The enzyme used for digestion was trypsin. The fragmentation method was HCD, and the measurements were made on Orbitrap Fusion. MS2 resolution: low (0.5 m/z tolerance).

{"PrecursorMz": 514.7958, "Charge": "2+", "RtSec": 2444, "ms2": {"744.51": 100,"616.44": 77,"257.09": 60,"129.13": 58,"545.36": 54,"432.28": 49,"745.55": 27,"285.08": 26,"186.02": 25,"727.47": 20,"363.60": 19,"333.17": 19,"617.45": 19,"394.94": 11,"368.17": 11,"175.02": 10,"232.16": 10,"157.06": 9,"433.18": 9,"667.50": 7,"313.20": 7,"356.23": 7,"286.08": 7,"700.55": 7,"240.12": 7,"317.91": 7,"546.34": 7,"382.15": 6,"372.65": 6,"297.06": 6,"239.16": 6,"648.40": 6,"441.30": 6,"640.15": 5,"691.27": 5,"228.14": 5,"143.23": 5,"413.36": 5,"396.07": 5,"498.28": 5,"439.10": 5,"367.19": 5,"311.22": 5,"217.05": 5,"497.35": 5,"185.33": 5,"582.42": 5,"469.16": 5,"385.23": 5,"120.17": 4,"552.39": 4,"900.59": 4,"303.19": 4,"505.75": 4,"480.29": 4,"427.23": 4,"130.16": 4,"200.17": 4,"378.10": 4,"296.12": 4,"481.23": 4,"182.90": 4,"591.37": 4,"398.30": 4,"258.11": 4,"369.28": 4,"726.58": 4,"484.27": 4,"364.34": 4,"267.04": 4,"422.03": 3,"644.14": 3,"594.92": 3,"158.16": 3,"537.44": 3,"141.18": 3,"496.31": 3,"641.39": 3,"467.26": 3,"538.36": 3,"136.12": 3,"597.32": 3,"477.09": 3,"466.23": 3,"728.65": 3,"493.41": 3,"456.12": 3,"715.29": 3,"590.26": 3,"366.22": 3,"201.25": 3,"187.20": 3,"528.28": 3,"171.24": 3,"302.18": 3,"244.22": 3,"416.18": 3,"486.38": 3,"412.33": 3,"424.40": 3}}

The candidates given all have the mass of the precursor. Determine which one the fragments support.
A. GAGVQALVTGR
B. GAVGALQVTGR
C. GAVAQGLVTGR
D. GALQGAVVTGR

The answer is GAGVQALVTGR, option A.

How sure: 99%
Fragment assignments:
- y(1) +R, 175.02
- y(2) +G, 232.16
- y(3) +T, 333.17
- y(4) +V, 432.28
- y(5) +L, 545.36
- y(6) +A, 616.44
- y(7) +Q, 744.51
- y(9) +GV, 900.59
- b(2) +GA, 129.13
- b(3) +G, 186.02
- b(4) +V, 285.08
- b(6) +QA, 484.27
- b(7) +L, 597.32
- y(1)-H2O, 157.06
- y(7)-NH3, 727.47
- b(6)-H2O, 466.23
- b(6)-NH3, 467.26
- a(4), 257.09
- y(4) iso1, 433.18
- y(5) iso1, 546.34
- y(6) iso1, 617.45
- y(7)-NH3 iso1, 728.65
- y(7) iso1, 745.55